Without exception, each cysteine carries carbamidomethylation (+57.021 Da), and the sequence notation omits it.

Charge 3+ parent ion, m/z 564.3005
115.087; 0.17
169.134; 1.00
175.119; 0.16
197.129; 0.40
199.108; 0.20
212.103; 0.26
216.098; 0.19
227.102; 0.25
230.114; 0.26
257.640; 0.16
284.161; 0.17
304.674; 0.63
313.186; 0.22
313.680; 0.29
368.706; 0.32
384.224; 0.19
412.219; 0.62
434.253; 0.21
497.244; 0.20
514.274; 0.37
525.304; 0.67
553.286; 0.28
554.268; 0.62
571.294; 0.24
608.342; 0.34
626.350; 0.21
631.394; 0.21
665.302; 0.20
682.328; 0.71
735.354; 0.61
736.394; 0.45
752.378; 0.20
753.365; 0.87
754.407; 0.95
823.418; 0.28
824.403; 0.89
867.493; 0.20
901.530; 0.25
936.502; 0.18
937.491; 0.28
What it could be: no peptide assigned
Measured neutral mass: 1689.880 Da

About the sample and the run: Sample conditions: organism: Medusavirus; material: purified virus particles; extract: whole virion proteins, tryptic digest; genome: AP018495. Digestion was done with trypsin. The measurements were made on Q Exactive Plus.